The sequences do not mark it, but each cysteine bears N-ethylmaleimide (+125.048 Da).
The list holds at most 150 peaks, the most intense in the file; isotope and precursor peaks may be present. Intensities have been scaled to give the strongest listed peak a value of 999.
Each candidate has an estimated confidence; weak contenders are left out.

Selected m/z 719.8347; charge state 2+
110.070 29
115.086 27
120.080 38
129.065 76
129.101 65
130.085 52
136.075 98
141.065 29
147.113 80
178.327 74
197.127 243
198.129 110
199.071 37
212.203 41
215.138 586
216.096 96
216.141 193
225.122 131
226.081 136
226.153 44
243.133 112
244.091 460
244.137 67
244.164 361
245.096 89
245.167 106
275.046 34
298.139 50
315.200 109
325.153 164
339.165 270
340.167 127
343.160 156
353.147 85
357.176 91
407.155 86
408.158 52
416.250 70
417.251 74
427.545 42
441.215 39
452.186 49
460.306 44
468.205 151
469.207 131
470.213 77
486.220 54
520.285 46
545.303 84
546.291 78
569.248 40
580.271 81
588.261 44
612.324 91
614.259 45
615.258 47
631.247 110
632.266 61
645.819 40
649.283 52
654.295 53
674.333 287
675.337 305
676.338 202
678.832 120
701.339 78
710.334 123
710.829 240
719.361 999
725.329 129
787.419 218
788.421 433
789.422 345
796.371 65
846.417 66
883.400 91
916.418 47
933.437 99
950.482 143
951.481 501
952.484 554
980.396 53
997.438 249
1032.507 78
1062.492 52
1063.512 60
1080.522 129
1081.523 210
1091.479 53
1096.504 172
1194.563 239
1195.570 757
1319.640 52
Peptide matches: {"QDVVNSAAQTM[+15.9949]MK": 0.55, "QDVVNSAAQTMM[+15.9949]K": 0.40}
The fragments leave the site open.
Observed mass: 1437.655 Da
Identified fragments under the best match:
m/z 1195.570: y11
m/z 244.091: b2
m/z 997.438: y9
m/z 710.829: precursor-H2O²⁺
m/z 1096.504: y10
m/z 325.153: b3-H2O
m/z 343.160: b3
m/z 226.081: b2-H2O
m/z 725.329: y6
m/z 933.437: y9-CH4SO
m/z 216.096: a2
m/z 883.400: y8
m/z 245.096: b2+i
m/z 147.113: y1
m/z 1032.507: y10-CH4SO
m/z 796.371: y7
m/z 129.101: y1-H2O
m/z 654.295: y5
m/z 130.085: y1-NH3
Probable second peptide in the scan: EINEYIEETAPK [z=2] - b2 243.133, y2 244.164, y3 315.200, b3 357.176, y4 416.250, b4 486.220, b5 649.283, y6 674.333, y7 787.419, y8 950.482

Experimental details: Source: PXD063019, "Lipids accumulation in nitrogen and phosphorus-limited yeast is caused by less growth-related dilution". The study's record names Yarrowia lipolytica and Rhodotorula toruloides. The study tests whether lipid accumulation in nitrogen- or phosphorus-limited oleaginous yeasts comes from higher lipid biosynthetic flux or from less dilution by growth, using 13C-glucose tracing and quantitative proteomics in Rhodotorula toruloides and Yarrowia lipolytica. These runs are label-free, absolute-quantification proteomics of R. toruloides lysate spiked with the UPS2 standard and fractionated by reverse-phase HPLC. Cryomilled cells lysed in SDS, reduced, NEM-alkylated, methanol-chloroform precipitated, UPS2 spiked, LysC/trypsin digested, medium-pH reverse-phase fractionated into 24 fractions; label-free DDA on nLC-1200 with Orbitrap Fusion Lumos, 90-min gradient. Recorded for this sample: strain: IFO0880; material: cells; method: label-free data-dependent acquisition, Orbitrap Fusion Lumos. enzyme=trypsin. Fragmentation technique: HCD.